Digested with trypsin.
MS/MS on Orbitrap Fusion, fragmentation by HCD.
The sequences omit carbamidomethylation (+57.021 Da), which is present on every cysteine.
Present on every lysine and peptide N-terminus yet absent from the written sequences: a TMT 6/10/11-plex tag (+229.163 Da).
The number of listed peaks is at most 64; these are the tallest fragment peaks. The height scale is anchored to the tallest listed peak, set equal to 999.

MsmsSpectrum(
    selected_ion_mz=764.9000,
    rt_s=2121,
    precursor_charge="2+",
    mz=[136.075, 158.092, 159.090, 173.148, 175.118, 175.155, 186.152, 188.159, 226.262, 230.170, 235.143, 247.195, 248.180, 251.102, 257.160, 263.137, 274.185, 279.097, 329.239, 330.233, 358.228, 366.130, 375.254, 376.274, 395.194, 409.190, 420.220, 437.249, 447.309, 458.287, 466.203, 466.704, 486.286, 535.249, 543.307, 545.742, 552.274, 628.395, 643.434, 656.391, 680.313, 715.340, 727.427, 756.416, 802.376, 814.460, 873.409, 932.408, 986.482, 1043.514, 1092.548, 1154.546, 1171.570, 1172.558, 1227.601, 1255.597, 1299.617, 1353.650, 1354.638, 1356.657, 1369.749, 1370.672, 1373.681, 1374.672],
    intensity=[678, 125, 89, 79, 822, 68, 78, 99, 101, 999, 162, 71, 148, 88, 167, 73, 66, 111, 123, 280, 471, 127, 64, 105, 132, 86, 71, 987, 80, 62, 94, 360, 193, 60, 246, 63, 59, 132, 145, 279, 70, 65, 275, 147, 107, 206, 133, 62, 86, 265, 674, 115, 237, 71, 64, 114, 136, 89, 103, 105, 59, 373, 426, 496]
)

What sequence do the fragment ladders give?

The neutral mass of the precursor (m/z 764.9000, 2+) is 1527.785 Da.

The y series goes from the C-terminus, and its starting value is water plus a proton (19.018):
y1 175.118: +156.100 = R
y2 274.185: +99.067 = V
y3 437.249: +163.064 = Y
y4 552.274: +115.025 = D
y5 715.340: +163.066 = Y
y6 802.376: +87.036 = S
y7 873.409: +71.033 = A
y8 986.482: +113.073 = L/I
y9 1043.514: +57.032 = G
y10 1171.570: +128.056 = Q
From the last y ion up to MH+: 357.22 = Q with the terminal +229.16

b ladder from the N-terminus, baseline proton = 1.007:
b1 358.228: +357.221 = Q with the terminal +229.16
b2 486.286: +128.058 = Q
b3 543.307: +57.021 = G
b4 656.391: +113.084 = L/I
b5 727.427: +71.036 = A
b6 814.460: +87.033 = S
b8 1092.548: +278.088 = tentatively D + Y, or M + M(+15.99), order unknown
Interval from the last b ion to the full peptide (MH+ less H2O): 418.23 = an unassigned stretch

The matched peptide reads QQGLASYDYVR and has a calculated mass of 1527.788 Da. The steps do not tell L from I, so the letters chosen there are not shown by the ladders.

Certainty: 99%
Fragment annotation:
136.075	imm Y
158.092	y(1)-17
175.118	y(1)
230.170	intact tag
235.143	internal YV-28
251.102	internal SY
257.160	y(2)-17
263.137	internal YV
274.185	y(2)
279.097	internal YD
330.233	a(1)
358.228	b(1)
366.130	internal SYD
420.220	y(3)-17
437.249	y(3)
458.287	a(2)
486.286	b(2)
535.249	y(4)-17
543.307	b(3)
552.274	y(4)
628.395	a(4)
656.391	b(4)
715.340	y(5)
727.427	b(5)
802.376	y(6)
814.460	b(6)
873.409	y(7)
986.482	y(8)
1043.514	y(9)
1092.548	b(8)
1154.546	y(10)-17
1171.570	y(10)